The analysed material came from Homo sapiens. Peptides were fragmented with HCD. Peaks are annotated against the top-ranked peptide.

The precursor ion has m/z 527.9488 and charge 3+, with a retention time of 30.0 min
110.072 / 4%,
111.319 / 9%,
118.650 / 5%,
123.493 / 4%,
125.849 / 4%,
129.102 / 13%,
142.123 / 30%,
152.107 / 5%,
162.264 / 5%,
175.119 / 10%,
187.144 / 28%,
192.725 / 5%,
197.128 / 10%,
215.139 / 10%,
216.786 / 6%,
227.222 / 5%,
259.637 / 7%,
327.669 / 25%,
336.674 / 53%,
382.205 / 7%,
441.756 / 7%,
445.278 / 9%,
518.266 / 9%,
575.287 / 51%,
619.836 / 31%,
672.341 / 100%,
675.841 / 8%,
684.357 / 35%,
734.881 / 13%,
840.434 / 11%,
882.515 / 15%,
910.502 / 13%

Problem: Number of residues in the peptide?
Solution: It has 14 residues.

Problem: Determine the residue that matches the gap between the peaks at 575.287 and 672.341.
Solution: Peak-to-peak difference 97.054; matches proline (P), residue mass 97.053.

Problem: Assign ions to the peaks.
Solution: y1 = 175.12; y4 = 518.27; y4^2 = 259.64; y5 = 575.29; y6 = 672.34; y6^2 = 336.67; y8 = 840.43; y11^2 = 619.84; y12^2 = 684.36; y13^2 = 734.88; b2 = 215.14; b8 = 910.50; y6-H2O^2 = 327.67; y12-NH3^2 = 675.84; b2-H2O = 197.13; a2 = 187.14

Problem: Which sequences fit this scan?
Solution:
  LTELREPAPGTNQR 0.99

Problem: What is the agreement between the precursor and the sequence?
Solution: Referenced to the computed m/z of 527.9496, the error is -1.6 ppm.

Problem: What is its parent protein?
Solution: COP9 signalosome complex subunit 7a (COPS7A, Q9UBW8), residues 239 to 252.

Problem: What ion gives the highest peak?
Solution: The ion at m/z 672.341 is y6, corresponding to the last 6 residues (PGTNQR), charge 1+.